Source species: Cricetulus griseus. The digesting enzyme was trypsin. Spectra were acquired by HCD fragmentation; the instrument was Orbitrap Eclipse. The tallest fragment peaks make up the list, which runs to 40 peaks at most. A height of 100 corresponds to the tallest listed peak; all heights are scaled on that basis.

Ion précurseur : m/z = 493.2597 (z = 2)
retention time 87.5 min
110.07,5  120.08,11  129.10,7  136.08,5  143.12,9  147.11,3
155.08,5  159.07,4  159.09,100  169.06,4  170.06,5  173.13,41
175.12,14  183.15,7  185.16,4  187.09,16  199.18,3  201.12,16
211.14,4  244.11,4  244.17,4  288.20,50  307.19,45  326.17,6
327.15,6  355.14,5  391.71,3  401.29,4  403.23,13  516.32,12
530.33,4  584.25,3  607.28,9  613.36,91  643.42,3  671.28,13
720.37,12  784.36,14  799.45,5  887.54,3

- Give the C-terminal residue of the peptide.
  Arginine [R].

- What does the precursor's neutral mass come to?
  A neutral mass of 984.505 Da follows from (m/z − 1.00728) × 2.

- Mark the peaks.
  159.09 -> immonium W, 613.36 -> y5, 288.20 -> y2, 307.19 -> y5++, 175.12 -> y1, 403.23 -> y3, 516.32 -> y4, 183.15 -> int PL-CO, 326.17 -> int PLD, 355.14 -> b3-H2O, 799.45 -> y6, 159.07 -> a2, 244.11 -> int GW, 169.06 -> b2-H2O, 211.14 -> int PL, 391.71 -> y6-NH3++

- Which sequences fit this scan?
  1) EGWPLDIR [99%]

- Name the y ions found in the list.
  y1, y2, y3, y4, y5 and y6.

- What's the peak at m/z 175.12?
  The signal at m/z 175.12 corresponds to y1, namely the last residue (R), charge 1+.

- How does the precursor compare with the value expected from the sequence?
  Since the calculated m/z is 493.2587, the error works out to +2.0 ppm.

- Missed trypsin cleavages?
  None.